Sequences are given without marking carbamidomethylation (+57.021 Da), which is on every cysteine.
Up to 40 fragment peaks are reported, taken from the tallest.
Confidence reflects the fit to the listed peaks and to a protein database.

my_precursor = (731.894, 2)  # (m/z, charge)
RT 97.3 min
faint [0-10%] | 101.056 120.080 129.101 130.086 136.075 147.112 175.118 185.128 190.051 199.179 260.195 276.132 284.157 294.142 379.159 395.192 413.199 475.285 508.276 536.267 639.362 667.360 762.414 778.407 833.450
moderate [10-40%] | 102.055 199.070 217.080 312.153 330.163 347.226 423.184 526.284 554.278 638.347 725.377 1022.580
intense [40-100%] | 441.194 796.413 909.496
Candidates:
1. (-17.03)-QLSELIASYQSLK (confidence 0.99)
Bonds covered: 10 of 12
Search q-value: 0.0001
Protein's organism: Marchantia polymorpha
Ions assigned: 102.055 = imm E, 129.101 = y1-H2O, 130.086 = y1-NH3, 136.075 = imm Y, 147.112 = y1, 185.128 = int IA, 199.070 = int SE-H2O, 217.080 = int SE, 260.195 = y2, 284.157 = a3, 294.142 = b3-H2O, 312.153 = b3, 330.163 = int LSE, 347.226 = y3, 379.159 = int SYQ, 413.199 = a4, 423.184 = b4-H2O, 441.194 = b4, 475.285 = y4, 526.284 = a5, 536.267 = b5-H2O, 554.278 = b5, 638.347 = y5, 639.362 = a6, 667.360 = b6, 725.377 = y6, 778.407 = y7-H2O, 796.413 = y7, 909.496 = y8, 1022.580 = y9

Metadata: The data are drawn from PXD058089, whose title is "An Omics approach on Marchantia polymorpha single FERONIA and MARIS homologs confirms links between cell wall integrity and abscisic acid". Organism: Marchantia polymorpha. Digested with trypsin. Fragmentation: HCD; instrument: Q Exactive Plus.